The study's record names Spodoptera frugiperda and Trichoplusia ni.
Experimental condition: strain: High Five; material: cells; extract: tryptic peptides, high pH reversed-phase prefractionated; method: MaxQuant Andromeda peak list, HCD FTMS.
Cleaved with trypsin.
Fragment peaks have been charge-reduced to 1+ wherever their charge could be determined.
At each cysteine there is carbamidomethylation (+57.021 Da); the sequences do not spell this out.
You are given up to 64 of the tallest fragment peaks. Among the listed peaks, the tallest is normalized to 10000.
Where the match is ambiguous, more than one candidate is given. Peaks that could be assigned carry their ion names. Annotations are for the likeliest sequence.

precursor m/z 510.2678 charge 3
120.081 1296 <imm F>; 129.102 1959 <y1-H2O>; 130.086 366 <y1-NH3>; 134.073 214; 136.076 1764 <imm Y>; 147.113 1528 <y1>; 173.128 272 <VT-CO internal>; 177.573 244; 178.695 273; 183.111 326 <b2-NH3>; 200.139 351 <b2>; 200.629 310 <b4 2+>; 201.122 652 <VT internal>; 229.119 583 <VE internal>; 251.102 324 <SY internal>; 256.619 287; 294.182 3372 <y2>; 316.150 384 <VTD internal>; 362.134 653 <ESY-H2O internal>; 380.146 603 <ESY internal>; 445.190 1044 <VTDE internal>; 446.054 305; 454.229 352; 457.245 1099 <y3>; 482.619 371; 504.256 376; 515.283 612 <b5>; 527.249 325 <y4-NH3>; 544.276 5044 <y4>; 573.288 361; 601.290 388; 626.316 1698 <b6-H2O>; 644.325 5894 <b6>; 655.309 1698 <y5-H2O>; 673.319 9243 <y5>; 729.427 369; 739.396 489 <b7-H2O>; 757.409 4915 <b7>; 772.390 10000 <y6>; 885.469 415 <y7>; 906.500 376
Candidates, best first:
- AKVTDEIVESYFK	99%
Precursor mass error: -0.3 ppm
Matched intensity: 94%
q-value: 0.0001
Protein: Tryptophan--tRNA ligase, cytoplasmic (LOC113498613, A0A7E5W1V2)
Observed mass: 1527.782 Da
Order not shown by the fragments: A1-K2, V3-T4